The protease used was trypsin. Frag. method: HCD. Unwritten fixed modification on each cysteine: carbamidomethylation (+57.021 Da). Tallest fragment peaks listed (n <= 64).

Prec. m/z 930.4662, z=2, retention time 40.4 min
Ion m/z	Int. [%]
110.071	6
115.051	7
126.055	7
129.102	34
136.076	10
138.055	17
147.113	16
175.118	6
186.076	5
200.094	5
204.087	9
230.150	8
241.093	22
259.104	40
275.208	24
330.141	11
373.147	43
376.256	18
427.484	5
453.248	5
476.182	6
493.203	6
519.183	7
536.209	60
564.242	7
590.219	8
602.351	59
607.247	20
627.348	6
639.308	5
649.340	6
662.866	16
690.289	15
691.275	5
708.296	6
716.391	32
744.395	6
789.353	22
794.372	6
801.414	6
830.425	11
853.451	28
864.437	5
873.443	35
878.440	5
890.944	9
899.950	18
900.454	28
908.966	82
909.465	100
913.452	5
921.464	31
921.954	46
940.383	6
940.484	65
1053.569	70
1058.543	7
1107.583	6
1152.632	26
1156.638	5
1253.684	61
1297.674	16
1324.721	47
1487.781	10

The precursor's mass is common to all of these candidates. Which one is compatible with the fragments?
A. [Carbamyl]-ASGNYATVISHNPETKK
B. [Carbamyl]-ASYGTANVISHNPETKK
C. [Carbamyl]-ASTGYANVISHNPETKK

A
Matched b and y ions per candidate: 23 for A, 12 for B and 12 for C.

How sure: 99%
Fragment ions: 110.071 [Imm-H]; 115.051 [b1]; 129.102 [y1-H2O]; 136.076 [Imm-Y]; 147.113 [y1]; 230.150 [int. TK]; 241.093 [b3-H2O]; 259.104 [b3]; 275.208 [y2]; 373.147 [b4]; 376.256 [y3]; 519.183 [b5-NH3]; 536.209 [b5]; 590.219 [b6-NH3]; 602.351 [y5]; 607.247 [b6]; 627.348 [y11++]; 662.866 [y12++]; 690.289 [b7-H2O]; 708.296 [b7]; 716.391 [y6]; 744.395 [y13++]; 789.353 [b8-H2O]; 801.414 [y14++]; 853.451 [y7]; 864.437 [y16-H2O++]; 873.443 [y16++]; 921.464 [p-H2O++]; 921.954 [p-NH3++]; 940.484 [y8]; 1053.569 [y9]; 1152.632 [y10]; 1253.684 [y11]; 1324.721 [y12]; 1487.781 [y13]